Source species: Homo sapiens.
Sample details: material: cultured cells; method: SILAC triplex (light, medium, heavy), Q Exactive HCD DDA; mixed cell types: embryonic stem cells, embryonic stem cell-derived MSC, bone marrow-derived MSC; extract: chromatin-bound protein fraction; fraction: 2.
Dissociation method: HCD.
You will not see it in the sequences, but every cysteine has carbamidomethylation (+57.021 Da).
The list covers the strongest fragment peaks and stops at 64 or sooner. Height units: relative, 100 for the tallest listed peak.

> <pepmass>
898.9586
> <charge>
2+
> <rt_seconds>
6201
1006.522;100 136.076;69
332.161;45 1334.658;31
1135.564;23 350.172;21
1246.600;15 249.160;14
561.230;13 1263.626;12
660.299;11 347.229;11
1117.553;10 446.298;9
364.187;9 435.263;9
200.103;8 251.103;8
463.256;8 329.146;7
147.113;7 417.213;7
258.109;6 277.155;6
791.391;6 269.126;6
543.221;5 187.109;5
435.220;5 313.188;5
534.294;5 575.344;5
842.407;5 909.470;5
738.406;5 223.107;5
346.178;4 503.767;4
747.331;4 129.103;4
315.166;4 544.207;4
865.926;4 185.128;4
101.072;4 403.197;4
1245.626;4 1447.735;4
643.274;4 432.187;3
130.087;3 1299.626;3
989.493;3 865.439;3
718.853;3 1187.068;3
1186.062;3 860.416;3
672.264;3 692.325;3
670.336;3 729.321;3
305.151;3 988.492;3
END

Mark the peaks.
147.113 (y1 +K), 347.229 (y3 +SI), 446.298 (y4 +V), 575.344 (y5 +E), 738.406 (y6 +Y), 909.470 (y8 +GN), 1006.522 (y9 +P), 503.767 (y9(2+)), 1135.564 (y10 +E), 1263.626 (y11 +Q), 1334.658 (y12 +A), 1447.735 (y13 +I), 187.109 (b2 +VS), 350.172 (b3 +Y), 463.256 (b4 +I), 534.294 (b5 +A), 791.391 (b7 +QE), 129.103 (y1-18), 130.087 (y1-17), 989.493 (y9-17), 1117.553 (y10-18), 1246.600 (y11-17), 332.161 (b3-18), 435.263 (a4), 185.128 (internal-IA), 200.103 (internal-AQ), 223.107 (internal-SY-28), 249.160 (internal-YI-28), 251.103 (internal-SY), 258.109 (internal-QE), 269.126 (internal-PGN), 277.155 (internal-YI), 313.188 (internal-IAQ), 329.146 (internal-AQE), 346.178 (internal-SYI-18), 364.187 (internal-SYI), 432.187 (internal-PGNY), 561.230 (internal-PGNYE), 660.299 (internal-PGNYEV), 101.072 (imm. Q), 136.076 (imm. Y)

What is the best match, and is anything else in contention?
1. VSYIAQEPGNYEVSIK: very high